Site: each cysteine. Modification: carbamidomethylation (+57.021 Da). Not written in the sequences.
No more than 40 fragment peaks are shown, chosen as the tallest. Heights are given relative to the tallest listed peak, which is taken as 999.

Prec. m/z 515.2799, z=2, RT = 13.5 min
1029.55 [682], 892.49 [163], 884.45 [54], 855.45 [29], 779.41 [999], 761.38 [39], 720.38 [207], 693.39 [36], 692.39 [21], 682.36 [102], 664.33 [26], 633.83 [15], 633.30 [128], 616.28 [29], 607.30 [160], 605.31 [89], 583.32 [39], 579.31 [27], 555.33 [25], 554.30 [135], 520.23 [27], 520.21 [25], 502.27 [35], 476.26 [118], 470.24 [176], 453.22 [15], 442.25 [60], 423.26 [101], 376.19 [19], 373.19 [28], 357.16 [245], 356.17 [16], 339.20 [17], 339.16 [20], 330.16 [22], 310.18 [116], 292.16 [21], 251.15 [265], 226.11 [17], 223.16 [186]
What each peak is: {"y2 +YK": 310.18, "y3 +L": 423.26, "y4 +M": 554.30, "y5 +Q": 682.36, "y6 +P": 779.41, "y7 +L": 892.49, "b2 +HL": 251.15, "b4 +PQ": 476.26, "b5 +M": 607.30, "b6 +L": 720.38, "y2-H2O": 292.16, "a2": 223.16, "a5": 579.31, "a6": 692.39, "parent": 1029.55, "int LPQ": 339.20, "int PQM": 357.16, "int QML": 373.19, "int LPQM": 470.24, "int PQMLY": 633.30}
Best candidate: HLPQMLYK
Confidence in the match: 99%
Modified residues: none
Molecular formula: C48H76N12O11S
Calculated mass: 1028.5477 Da
Error: -2.4 ppm
Share of listed intensity explained: 86%
Source protein: Cobyrinic acid ac-diamide synthase (Amuc_0079, B2ULD5)
Residues: 204-211
Organism: Akkermansia muciniphila
Neutral mass: 1028.545 Da
Residues the ladder does not order: Y7-K8

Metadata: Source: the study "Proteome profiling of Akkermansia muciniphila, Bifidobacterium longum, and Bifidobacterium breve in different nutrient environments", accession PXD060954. Biological source: Akkermansia muciniphila ATCC BAA-835. The sample: strain: ATCC BAA-835; treatment: monoculture; medium: BHI base medium; material: cell pellet; time: 24 h. The proteins had been digested by trypsin. Recorded on timsTOF Pro.